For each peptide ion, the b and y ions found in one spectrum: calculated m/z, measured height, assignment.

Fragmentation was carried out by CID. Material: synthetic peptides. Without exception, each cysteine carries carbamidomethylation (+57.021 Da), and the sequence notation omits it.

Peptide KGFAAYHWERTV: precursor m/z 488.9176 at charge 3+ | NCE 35
'159.094': 1 (imm. W), '333.192': 3 (b3+), '345.682': 2 (y5++),
'375.235': 2 (y3+), '388.198': 6 (b7++), '404.229': 1 (b4+),
'414.212': 7 (y6++), '475.266': 3 (b5+), '481.238': 2 (b8++),
'495.743': 2 (y7++), '504.278': 8 (y4+), '531.262': 5 (y8++),
'545.759': 2 (b9++), '566.780': 8 (y9++), '638.330': 6 (b6+),
'640.315': 14 (y10++), '668.825': 100 (y11++), '674.333': 6 (b11++),
'690.357': 24 (y5+), '775.389': 3 (b7+), '827.416': 3 (y6+)

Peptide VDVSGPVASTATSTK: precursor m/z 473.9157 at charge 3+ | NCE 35
'215.103': 100 (b2+), '314.171': 67 (b3+), '436.240': 33 (y4+),
'458.225': 33 (b5+), '507.277': 67 (y5+), '553.788': 67 (y12++),
'555.277': 33 (b6+), '603.322': 100 (y13++), '608.325': 67 (y6+),
'654.346': 67 (b7+), '695.357': 67 (y7+), '725.383': 33 (b8+)

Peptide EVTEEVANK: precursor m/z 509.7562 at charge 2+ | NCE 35
'147.113': 2 (y1+), '229.118': 12 (b2+), '261.156': 29 (y2+),
'330.166': 2 (b3+), '332.193': 87 (y3+), '345.177': 2 (y6++),
'395.701': 100 (y7++), '431.261': 59 (y4+), '445.235': 2 (y8++),
'459.209': 6 (b4+), '560.304': 76 (y5+), '588.251': 3 (b5+),
'687.320': 7 (b6+), '689.346': 38 (y6+), '758.357': 6 (b7+),
'790.394': 63 (y7+), '872.400': 3 (b8+)

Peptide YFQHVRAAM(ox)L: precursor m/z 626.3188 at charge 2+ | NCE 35
'279.137': 7 (y2+), '311.139': 5 (b2+), '338.166': 1 (b5++),
'338.694': 1 (y6++), '350.174': 2 (y3+), '407.224': 4 (y7++),
'416.217': 2 (b6++), '421.212': 5 (y4+), '439.198': 13 (b3+),
'451.735': 4 (b7++), '471.253': 12 (y8++), '487.254': 20 (b8++),
'544.787': 13 (y9++), '560.771': 100 (b9++), '576.257': 18 (b4+),
'577.313': 53 (y5+), '675.325': 27 (b5+), '676.381': 36 (y6+),
'813.440': 47 (y7+), '831.426': 15 (b6+), '902.463': 7 (b7+),
'941.499': 14 (y8+), '973.500': 23 (b8+)

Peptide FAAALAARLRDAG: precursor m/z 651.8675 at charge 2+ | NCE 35
'290.150': 4 (b3+), '361.187': 5 (b4+), '418.204': 1 (y4+),
'471.778': 1 (y9++), '474.271': 2 (b5+), '507.296': 3 (y10++),
'521.319': 9 (b10++), '531.289': 4 (y5+), '542.815': 11 (y11++),
'545.308': 3 (b6+), '578.833': 100 (b11++), '614.352': 20 (b12++),
'616.345': 3 (b7+), '758.427': 1 (y7+), '772.446': 5 (b8+),
'829.464': 2 (y8+), '885.531': 3 (b9+), '942.548': 2 (y9+)

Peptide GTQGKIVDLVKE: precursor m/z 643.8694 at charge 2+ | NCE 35
'276.155': 29 (y2+), '344.156': 3 (b4+), '375.224': 7 (y3+),
'400.219': 2 (b8++), '456.761': 3 (b9++), '472.251': 6 (b5+),
'488.308': 23 (y4+), '500.806': 2 (y9++), '506.295': 3 (b10++),
'564.835': 11 (y10++), '570.343': 5 (b11++), '585.336': 13 (b6+),
'603.335': 15 (y5+), '615.359': 9 (y11++), '684.404': 16 (b7+),
'702.403': 11 (y6+), '799.431': 35 (b8+), '815.487': 19 (y7+),
'912.515': 24 (b9+), '943.582': 4 (y8+), '1000.604': 14 (y9+),
'1011.583': 100 (b10+), '1128.662': 2 (y10+), '1139.678': 2 (b11+)

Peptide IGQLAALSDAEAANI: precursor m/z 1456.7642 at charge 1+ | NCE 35
'554.330': 4 (b6+), '667.414': 12 (b7+), '754.446': 9 (b8+),
'790.358': 5 (y8+), '869.473': 14 (b9+), '903.442': 8 (y9+),
'940.510': 17 (b10+), '974.479': 7 (y10+), '1045.516': 3 (y11+),
'1069.552': 33 (b11+), '1140.589': 59 (b12+), '1158.600': 2 (y12+),
'1211.627': 100 (b13+), '1325.670': 78 (b14+), '1343.680': 1 (y14+)

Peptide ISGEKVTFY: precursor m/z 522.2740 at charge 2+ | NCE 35
'182.081': 25 (y1+), '201.123': 43 (b2+), '329.150': 2 (y2+),
'387.187': 6 (b4+), '422.216': 16 (y7++), '431.737': 10 (b8++),
'465.732': 3 (y8++), '515.282': 1 (b5+), '657.361': 12 (y5+),
'715.398': 22 (b7+), '843.425': 100 (y7+), '862.467': 39 (b8+)

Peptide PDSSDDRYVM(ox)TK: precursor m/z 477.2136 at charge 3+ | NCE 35
'147.113': 1 (y1+), '248.160': 8 (y2+), '329.167': 11 (y5++),
'387.151': 34 (b4+), '395.196': 27 (y3+), '407.218': 1 (y6++),
'464.731': 48 (y7++), '468.688': 100 (b8++), '494.264': 57 (y4+),
'518.223': 16 (b9++), '565.761': 2 (y9++), '591.740': 6 (b10++),
'609.277': 2 (y10++), '617.205': 1 (b6+), '642.264': 5 (b11++),
'657.328': 14 (y5+), '666.790': 3 (y11++), '773.306': 17 (b7+),
'936.369': 4 (b8+)

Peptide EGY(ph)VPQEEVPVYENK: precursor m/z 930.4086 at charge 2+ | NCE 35
'390.198': 3 (y3+), '430.101': 7 (b3+), '529.169': 17 (b4+),
'553.262': 14 (y4+), '617.801': 1 (y10++), '626.222': 1 (b5+),
'652.330': 2 (y5+), '666.328': 31 (y11++), '715.862': 8 (y12++),
'749.383': 86 (y6+), '754.281': 8 (b6+), '837.377': 26 (y13++),
'848.451': 16 (y7+), '865.887': 5 (y14++), '883.323': 5 (b7+),
'977.494': 10 (y8+), '1012.366': 7 (b8+), '1106.536': 17 (y9+),
'1111.434': 45 (b9+), '1234.595': 1 (y10+), '1307.556': 9 (b11+),
'1331.648': 100 (y11+), '1430.716': 5 (y12+), '1470.619': 2 (b12+),
'1599.661': 3 (b13+), '1713.704': 1 (b14+)